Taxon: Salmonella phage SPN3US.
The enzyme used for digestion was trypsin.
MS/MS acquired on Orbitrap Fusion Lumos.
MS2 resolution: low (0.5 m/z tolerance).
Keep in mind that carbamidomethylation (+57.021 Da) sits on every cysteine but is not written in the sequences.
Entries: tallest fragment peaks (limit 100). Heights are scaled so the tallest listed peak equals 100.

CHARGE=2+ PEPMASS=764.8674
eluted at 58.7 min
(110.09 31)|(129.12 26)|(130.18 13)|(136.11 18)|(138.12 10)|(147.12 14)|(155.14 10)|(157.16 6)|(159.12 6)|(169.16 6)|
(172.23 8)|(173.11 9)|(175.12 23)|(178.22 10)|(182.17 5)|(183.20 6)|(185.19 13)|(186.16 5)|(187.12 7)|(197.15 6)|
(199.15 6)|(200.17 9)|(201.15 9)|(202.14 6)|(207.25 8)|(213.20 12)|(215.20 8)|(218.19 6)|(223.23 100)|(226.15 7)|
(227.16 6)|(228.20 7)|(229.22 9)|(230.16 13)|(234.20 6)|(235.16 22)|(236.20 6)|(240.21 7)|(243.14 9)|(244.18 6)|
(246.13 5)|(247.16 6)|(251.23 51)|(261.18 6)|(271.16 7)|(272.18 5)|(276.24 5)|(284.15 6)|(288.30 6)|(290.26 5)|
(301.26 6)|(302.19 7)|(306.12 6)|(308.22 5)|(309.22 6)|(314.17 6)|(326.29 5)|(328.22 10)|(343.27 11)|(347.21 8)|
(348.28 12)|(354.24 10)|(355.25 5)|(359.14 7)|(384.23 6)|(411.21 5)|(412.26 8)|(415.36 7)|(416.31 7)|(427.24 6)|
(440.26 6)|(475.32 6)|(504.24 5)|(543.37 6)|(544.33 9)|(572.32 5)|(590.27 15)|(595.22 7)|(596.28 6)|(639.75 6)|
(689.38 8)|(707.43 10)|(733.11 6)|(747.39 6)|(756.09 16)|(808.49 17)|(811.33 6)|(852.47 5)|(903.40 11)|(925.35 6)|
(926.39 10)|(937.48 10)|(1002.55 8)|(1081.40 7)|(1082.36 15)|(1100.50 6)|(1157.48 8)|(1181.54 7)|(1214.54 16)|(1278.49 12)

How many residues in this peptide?
13 amino acid residues.

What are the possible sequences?
HIPMVVM(ox)DWGEAK (90%); HIPM(ox)VVMDWGEAK (5%)

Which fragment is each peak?
| m/z | ion |
|---|---|
| 147.12 | y1 |
| 218.19 | y2 |
| 347.21 | y3 |
| 590.27 | y5 |
| 852.47 | y7 |
| 1181.54 | y10 |
| 1278.49 | y11 |
| 251.23 | b2 |
| 348.28 | b3 |
| 129.12 | y1-H2O |
| 200.17 | y2-H2O |
| 572.32 | y5-H2O |
| 223.23 | a2 |
| 756.09 | p-H2O 2+ |
| 159.12 | imm(W) |

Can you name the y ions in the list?
y1, y2, y3, y5, y7, y10 and y11.

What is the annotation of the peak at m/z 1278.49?
Ion: y11. m/z: 1278.49. Corresponds to the last 11 residues (PMVVMDWGEAK), charge 1+.